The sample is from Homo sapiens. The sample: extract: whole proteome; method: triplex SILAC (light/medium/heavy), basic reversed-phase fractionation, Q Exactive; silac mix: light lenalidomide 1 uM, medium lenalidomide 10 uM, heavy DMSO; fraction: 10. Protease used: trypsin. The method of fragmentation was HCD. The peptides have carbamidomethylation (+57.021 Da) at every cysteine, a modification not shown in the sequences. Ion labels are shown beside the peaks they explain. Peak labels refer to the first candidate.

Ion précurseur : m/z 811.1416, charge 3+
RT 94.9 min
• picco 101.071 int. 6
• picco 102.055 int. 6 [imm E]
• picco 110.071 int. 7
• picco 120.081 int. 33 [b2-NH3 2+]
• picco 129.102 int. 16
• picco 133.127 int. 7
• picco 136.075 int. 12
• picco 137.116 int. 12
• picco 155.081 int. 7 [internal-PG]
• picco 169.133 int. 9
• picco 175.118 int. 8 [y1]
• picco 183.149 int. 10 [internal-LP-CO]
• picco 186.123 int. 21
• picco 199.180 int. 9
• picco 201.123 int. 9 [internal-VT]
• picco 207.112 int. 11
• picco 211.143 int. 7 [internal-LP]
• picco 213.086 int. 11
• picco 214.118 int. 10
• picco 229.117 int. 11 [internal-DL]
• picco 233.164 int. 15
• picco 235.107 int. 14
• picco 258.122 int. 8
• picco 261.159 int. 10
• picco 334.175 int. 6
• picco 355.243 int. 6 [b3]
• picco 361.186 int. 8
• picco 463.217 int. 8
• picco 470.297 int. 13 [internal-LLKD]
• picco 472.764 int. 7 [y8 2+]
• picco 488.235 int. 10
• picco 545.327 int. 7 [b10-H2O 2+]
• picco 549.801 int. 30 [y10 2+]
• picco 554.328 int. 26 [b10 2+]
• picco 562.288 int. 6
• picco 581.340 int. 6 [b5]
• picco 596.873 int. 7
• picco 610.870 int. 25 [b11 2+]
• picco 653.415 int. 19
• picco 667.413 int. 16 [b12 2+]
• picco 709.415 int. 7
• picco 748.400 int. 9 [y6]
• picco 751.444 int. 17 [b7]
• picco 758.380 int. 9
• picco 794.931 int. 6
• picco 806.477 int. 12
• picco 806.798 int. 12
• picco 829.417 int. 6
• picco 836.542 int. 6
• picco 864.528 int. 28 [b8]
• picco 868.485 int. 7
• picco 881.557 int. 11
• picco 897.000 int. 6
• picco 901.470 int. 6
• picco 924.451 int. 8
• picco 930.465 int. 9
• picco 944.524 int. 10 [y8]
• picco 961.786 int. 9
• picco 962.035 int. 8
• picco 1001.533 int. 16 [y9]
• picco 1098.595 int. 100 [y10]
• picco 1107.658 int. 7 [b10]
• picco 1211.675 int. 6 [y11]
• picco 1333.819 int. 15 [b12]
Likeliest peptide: VRVPEGLLKDLLPGPVTLVMER
Chance of being right: 99%
Molecular formula: C110H191N29O30S; Precursor mass error: -0.1 ppm; Organism: Homo sapiens; Stretches of unproven order: V1-V3, P4-E5, G6-L7, K9-D10, P15-V16, T17-E21